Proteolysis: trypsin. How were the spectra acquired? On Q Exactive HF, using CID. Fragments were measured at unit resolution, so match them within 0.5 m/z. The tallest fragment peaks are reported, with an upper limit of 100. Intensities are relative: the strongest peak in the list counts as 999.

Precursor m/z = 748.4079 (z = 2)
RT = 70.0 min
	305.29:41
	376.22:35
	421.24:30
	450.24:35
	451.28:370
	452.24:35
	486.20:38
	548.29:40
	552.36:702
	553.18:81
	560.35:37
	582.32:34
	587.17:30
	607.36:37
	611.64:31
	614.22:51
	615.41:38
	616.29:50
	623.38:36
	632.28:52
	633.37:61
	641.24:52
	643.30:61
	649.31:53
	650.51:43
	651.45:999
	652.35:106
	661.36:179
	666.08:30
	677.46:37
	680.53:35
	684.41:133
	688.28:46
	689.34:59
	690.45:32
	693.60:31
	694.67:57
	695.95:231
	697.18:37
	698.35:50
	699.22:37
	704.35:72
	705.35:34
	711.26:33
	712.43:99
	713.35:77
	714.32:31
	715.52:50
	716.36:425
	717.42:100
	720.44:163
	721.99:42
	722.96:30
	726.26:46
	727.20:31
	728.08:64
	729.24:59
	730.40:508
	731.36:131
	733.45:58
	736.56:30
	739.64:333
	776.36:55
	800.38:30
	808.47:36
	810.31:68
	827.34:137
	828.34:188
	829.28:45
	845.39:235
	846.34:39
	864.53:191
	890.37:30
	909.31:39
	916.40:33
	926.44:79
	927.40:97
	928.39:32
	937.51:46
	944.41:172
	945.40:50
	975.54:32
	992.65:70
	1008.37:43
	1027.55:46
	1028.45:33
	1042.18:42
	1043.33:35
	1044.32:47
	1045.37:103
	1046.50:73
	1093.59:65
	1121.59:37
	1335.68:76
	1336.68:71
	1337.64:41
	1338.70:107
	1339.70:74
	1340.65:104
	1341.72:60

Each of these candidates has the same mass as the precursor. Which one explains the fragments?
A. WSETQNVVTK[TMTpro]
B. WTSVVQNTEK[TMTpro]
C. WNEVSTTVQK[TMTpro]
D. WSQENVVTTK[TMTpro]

A. Matching b and y ions: 11 for A, 4 for B, 4 for C and 6 for D.

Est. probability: 99%
Peak annotations:
451.28 y1
452.24 y1 iso1
486.20 b4-H2O
552.36 y2
553.18 y2 iso1
614.22 b5-H2O
632.28 b5
633.37 y3-H2O
651.45 y3
652.35 y3 iso1
733.45 y4-NH3
739.64 parent-H2O 2+
827.34 b7-H2O
828.34 b7-NH3
829.28 b7-NH3 iso1
845.39 b7
846.34 b7 iso1
864.53 y5
916.40 a8
926.44 b8-H2O
927.40 b8-NH3
928.39 b8-NH3 iso1
944.41 b8
945.40 b8 iso1
975.54 y6-NH3
992.65 y6
1027.55 b9-H2O
1045.37 b9
1046.50 b9 iso1
1093.59 y7